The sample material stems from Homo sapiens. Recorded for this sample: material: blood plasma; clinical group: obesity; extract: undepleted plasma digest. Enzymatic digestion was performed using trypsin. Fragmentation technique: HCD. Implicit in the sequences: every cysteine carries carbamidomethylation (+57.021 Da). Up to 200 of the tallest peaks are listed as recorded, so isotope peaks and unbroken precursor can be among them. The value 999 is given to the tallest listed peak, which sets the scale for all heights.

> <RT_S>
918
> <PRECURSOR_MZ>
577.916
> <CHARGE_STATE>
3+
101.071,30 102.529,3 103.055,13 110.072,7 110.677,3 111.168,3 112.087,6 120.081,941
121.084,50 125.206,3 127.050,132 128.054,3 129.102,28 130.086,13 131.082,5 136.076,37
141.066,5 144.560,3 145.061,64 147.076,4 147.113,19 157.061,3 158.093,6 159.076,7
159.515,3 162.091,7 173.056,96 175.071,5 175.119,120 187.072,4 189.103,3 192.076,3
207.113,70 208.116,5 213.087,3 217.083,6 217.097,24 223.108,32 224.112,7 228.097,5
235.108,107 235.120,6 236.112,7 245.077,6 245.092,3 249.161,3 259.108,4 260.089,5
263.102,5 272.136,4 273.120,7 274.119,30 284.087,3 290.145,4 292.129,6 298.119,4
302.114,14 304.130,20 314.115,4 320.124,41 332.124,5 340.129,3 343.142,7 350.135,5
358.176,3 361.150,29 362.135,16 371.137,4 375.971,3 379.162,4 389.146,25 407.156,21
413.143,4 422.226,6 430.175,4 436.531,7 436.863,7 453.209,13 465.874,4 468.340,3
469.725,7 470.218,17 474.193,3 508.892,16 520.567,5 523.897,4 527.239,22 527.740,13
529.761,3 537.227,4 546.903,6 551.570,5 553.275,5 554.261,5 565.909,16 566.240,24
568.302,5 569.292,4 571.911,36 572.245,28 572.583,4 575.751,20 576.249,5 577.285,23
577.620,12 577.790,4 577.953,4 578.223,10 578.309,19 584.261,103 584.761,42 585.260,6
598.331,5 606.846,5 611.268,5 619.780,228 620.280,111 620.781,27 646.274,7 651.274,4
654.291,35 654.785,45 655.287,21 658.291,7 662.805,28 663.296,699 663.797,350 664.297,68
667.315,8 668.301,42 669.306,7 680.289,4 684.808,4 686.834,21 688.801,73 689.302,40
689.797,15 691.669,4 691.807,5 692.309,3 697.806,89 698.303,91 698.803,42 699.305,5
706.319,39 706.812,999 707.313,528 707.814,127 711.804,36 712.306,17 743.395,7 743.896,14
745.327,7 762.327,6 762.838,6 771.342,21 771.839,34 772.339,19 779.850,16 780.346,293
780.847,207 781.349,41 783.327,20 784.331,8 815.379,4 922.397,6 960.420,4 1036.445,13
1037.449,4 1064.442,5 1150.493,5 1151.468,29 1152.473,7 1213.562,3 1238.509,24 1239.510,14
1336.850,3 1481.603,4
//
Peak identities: 112.09 (immonium R-NH3); 120.08 (immonium F); 121.08 (immonium F 13C); 131.08 (int. SA-CO); 136.08 (immonium Y); 141.07 (int. SA-H2O); 145.06 (a2); 147.08 (int. SS-CO); 157.06 (int. SS-H2O); 158.09 (y1-NH3); 159.08 (int. SA); 173.06 (b2); 175.07 (int. SS); 175.12 (y1); 207.11 (int. FS-CO); 208.12 (int. FS-CO 13C); 217.10 (int. FS-H2O); 235.11 (int. FS); 236.11 (int. FS 13C); 263.10 (int. DF); 272.14 (y2-H2O); 273.12 (y2-NH3); 290.15 (y2); 292.13 (a3); 302.11 (b3-H2O); 320.12 (b3); 332.12 (int. DFS-H2O); 350.14 (int. DFS); 379.16 (a4); 389.15 (b4-H2O); 407.16 (b4); 453.21 (y3); 470.22 (y7(2+)); 520.57 (y13(3+)); 527.24 (y8(2+)); 527.74 (y8(2+) 13C); 537.23 (y4-NH3); 554.26 (y4); 571.91 (precursor-H2O(3+)); 572.25 (precursor-H2O(3+) 13C); 572.58 (precursor-H2O(3+) 13C2); 575.75 (y9-NH3(2+)); 576.25 (y9-NH3(2+) 13C); 584.26 (y9(2+)); 584.76 (y9(2+) 13C); 585.26 (y9(2+) 13C2); 611.27 (y10-NH3(2+)); 619.78 (y10(2+)); 620.28 (y10(2+) 13C); 620.78 (y10(2+) 13C2); 651.27 (y5-NH3); 654.29 (y11-H2O(2+)); 654.79 (y11-NH3(2+)); 655.29 (y11-NH3(2+) 13C); 663.30 (y11(2+)); 663.80 (y11(2+) 13C); 664.30 (y11(2+) 13C2); 668.30 (y5); 669.31 (y5 13C); 697.81 (y12-H2O(2+)); 698.30 (y12-NH3(2+)); 698.80 (y12-NH3(2+) 13C); 699.31 (y12-NH3(2+) 13C2); 706.81 (y12(2+)); 707.31 (y12(2+) 13C); 707.81 (y12(2+) 13C2); 771.34 (y13-H2O(2+)); 771.84 (y13-NH3(2+)); 772.34 (y13-NH3(2+) 13C); 780.35 (y13(2+)); 780.85 (y13(2+) 13C); 781.35 (y13(2+) 13C2); 783.33 (y6); 784.33 (y6 13C); 922.40 (y7-NH3); 1036.45 (y8-NH3); 1037.45 (y8-NH3 13C); 1064.44 (b10); 1150.49 (y9-NH3)
Possible peptides:
1. GDFSSANNRDNTYN(+0.98)R (confidence 98%)
Modifications: deamidation on N14; Theoretical neutral mass: 1730.7245 Da; Cleavages seen: 13 of 14; Precursor neutral mass: 1730.726 Da